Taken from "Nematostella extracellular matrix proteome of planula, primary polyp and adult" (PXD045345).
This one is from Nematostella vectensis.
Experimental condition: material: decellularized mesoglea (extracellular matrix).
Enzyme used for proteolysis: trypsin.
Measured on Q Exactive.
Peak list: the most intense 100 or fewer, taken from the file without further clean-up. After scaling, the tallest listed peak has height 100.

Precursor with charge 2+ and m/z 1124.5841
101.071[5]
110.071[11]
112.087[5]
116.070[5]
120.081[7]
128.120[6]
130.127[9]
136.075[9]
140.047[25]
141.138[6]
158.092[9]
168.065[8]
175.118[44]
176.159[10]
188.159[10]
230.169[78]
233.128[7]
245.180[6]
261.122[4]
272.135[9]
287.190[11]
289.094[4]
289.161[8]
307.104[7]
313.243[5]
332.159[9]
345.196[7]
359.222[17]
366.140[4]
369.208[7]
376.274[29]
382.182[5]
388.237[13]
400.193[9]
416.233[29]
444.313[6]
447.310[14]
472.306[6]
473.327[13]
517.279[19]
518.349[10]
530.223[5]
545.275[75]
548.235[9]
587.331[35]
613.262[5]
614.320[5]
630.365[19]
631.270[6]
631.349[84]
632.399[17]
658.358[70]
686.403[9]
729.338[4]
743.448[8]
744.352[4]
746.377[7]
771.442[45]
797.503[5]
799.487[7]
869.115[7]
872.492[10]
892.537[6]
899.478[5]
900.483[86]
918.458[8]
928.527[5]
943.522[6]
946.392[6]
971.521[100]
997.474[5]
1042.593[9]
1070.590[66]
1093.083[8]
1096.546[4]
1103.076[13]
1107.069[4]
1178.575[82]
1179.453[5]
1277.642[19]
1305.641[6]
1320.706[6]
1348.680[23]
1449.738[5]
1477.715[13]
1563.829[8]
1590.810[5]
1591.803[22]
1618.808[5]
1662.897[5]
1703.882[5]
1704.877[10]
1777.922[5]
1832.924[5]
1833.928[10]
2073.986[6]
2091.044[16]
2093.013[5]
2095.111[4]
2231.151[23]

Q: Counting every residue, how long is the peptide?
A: Residues: 18.

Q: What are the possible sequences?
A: (+229.16)-GEELLEAVPYATDTIQNR 99%

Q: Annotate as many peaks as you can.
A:
  101.071 immonium Q
  112.087 immonium R-17
  136.075 immonium Y
  158.092 y1-17
  175.118 y1
  230.169 cleaved tag
  233.128 internal PY-28
  261.122 internal PY
  272.135 y2-17
  287.190 b1
  289.161 y2
  332.159 internal PYA
  388.237 a2
  400.193 y3-17
  416.233 b2
  517.279 a3
  545.275 b3
  548.235 internal PYATD
  614.320 y5-17
  630.365 a4
  631.349 y5
  658.358 b4
  743.448 a5
  746.377 y6
  771.442 b5
  872.492 a6
  900.483 b6
  918.458 y8
  943.522 a7
  971.521 b7
  1042.593 a8
  1070.590 b8
  1178.575 y10
  1277.642 y11
  1348.680 y12
  1477.715 y13
  1590.810 y14
  1703.882 y15
  1832.924 y16
  1833.928 y16 M+1